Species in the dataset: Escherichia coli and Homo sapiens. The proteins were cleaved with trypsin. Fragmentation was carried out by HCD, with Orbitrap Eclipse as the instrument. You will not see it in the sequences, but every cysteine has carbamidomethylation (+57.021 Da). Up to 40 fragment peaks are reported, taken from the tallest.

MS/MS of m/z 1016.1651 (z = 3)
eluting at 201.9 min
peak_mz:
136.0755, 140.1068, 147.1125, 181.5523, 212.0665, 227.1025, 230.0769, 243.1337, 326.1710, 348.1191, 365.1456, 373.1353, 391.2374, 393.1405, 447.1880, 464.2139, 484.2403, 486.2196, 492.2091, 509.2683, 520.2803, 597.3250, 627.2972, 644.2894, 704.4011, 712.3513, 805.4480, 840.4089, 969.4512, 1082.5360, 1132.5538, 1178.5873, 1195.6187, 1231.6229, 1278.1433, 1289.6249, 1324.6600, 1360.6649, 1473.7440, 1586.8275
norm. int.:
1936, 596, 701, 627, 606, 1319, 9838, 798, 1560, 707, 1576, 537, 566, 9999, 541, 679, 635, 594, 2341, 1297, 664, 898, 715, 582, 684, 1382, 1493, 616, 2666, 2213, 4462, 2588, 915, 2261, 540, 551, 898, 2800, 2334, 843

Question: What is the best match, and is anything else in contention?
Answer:
  DNYVPEVSALDQEIIEVDPDTK[Propionyl]EMLK (0.90)

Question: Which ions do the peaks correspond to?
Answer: 147.1125 = y1; 391.2374 = y3; 520.2803 = y4; 704.4011 = y5; 805.4480 = y6; 509.2683 = y8(2+); 1132.5538 = y9; 1231.6229 = y10; 1360.6649 = y11; 1473.7440 = y12; 1586.8275 = y13; 1278.1433 = y22(2+); 230.0769 = b2; 393.1405 = b3; 492.2091 = b4; 212.0665 = b2-H2O; 365.1456 = a3; 464.2139 = a4; 227.1025 = PE internal; 243.1337 = EI internal; 326.1710 = VPE internal; 373.1353 = DQE internal; 484.2403 = PEVSA internal; 486.2196 = LDQE internal; 597.3250 = PEVSAL internal; 627.2972 = PDTK[Propionyl]E internal; 136.0755 = imm Y